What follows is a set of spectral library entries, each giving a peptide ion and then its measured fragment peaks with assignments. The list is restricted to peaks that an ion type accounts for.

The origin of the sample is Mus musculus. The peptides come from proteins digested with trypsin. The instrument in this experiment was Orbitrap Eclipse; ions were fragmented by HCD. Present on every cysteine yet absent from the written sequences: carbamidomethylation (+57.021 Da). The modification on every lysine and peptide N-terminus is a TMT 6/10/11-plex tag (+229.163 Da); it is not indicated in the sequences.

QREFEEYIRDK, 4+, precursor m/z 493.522
(112.087 8)[immonium R-NH3] (120.081 45)[immonium F] (136.076 51)[immonium Y] (230.170 100)[whole tag] (249.123 7)[EF-CO internal]
(257.668 14)[b2++] (277.118 6)[EF internal] (315.692 6)[y3-NH3++] (322.190 9)[b3++] (330.234 8)[a1]
(358.229 23)[b1] (376.276 46)[y1] (380.747 6)[y4++] (395.724 7)[b4++] (460.245 34)[b5++]
(462.279 24)[y5++] (491.303 40)[y2] (497.303 30)[b2-NH3] (524.767 87)[b6++] (526.800 26)[y6++]
(582.316 14)[y7-H2O++] (591.322 28)[y7++] (606.297 28)[b7++] (626.346 40)[b3-NH3] (630.377 31)[y3-NH3]
(662.841 6)[b8++] (664.856 20)[y8++] (720.373 6)[y9-H2O++] (729.377 8)[y9++] (743.461 10)[y4-NH3]
(773.414 13)[b4-NH3] (902.456 8)[b5-NH3] (1048.525 16)[b6]
Conf.: very strong

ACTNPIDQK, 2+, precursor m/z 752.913
(230.170 100)[whole tag] (273.212 10)[a1] (301.207 7)[b1] (376.275 13)[y1] (433.242 3)[a2]
(461.238 8)[b2] (487.306 2)[y2-NH3] (504.333 9)[y2] (534.290 5)[a3] (562.285 4)[b3]
(619.361 4)[y3] (648.334 2)[a4] (676.327 9)[b4] (773.382 3)[b5] (829.496 6)[y5]
(1001.490 4)[b7]
Conf.: very strong

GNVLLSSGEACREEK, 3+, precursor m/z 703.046
(133.043 3)[immonium C(cam)] (186.123 5)[NV-CO internal] (214.118 4)[NV internal] (230.170 100)[whole tag] (232.075 3)[AC internal]
(259.197 4)[a1] (287.191 11)[b1] (373.239 9)[a2] (376.275 26)[y1] (401.234 31)[b2]
(472.307 24)[a3] (500.302 41)[b3] (505.318 9)[y2] (511.268 7)[y6++] (585.391 7)[a4]
(613.386 37)[b4] (616.349 4)[y3-H2O] (634.360 9)[y3] (726.469 13)[b5] (747.872 4)[y11++]
(773.433 4)[y4-NH3] (813.501 4)[b6] (957.555 3)[b8] (1004.499 3)[y6-NH3] (1086.595 5)[b9]
(1294.618 3)[y9] (1381.652 7)[y10] (1494.735 5)[y11]
Conf.: very strong